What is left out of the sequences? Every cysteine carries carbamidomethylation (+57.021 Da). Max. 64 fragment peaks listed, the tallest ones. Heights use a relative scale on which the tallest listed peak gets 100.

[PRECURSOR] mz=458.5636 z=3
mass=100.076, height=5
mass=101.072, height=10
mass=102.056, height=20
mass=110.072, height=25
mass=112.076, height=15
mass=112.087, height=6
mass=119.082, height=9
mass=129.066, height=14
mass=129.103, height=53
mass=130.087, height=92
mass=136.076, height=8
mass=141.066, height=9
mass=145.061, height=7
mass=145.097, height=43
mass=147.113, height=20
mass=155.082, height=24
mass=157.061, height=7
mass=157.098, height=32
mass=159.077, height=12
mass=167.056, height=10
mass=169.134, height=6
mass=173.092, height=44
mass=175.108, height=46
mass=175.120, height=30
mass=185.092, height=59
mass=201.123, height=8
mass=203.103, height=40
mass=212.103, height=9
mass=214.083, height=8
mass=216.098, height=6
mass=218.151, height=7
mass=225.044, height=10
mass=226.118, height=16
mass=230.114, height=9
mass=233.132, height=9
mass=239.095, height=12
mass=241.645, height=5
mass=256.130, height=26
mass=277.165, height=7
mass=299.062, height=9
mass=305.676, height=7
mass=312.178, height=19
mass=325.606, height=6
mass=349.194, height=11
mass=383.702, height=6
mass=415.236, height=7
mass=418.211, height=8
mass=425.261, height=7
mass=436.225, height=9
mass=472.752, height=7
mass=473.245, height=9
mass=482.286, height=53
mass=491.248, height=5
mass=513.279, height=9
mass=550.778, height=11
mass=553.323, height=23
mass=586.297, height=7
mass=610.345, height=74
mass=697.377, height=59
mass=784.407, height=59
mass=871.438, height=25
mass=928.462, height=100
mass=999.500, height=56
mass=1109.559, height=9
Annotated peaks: 101.072 = int(AG-28); 110.072 = immonium H; 112.087 = immonium R-17; 129.066 = int(AG); 145.061 = int(GS); 145.097 = int(TA-28); 155.082 = int(TA-18); 173.092 = int(TA); 175.108 = a2; 175.120 = y1; 185.092 = b2-18; 203.103 = b2; 212.103 = int(TAG-18); 216.098 = int(AGS); 230.114 = int(TAG); 233.132 = y4-17^2; 241.645 = y4^2; 256.130 = b3-18; 277.165 = y5^2; 305.676 = y6^2; 312.178 = y2; 349.194 = y7^2; 383.702 = y8-18^2; 425.261 = y3; 436.225 = y9^2; 482.286 = y4; 491.248 = y11-18^2; 550.778 = y12^2; 553.323 = y5; 586.297 = y13^2; 610.345 = y6; 697.377 = y7; 784.407 = y8; 871.438 = y9; 928.462 = y10; 999.500 = y11
Ranking:
#1 TTATAGSSSGAGLHR: 99%
Mods: none
Molecular formula: C54H92N20O22
Error: -0.4 ppm
Matched intensity: 69%
Bond coverage: 13 of 14
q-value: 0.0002
From protein: Mitogen-activated protein kinase (Tb10.70.2070, Q38B88)
Protein positions: 399-413

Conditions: Sample: Trypanosoma brucei. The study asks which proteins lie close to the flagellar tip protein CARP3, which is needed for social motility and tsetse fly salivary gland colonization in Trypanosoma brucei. Experimental condition: material: cells; time: bloodstream form. Digest: trypsin. Instrument used: Q Exactive. These are deconvoluted peaks, so an ion of higher charge, the precursor included, can appear at its 1+ m/z.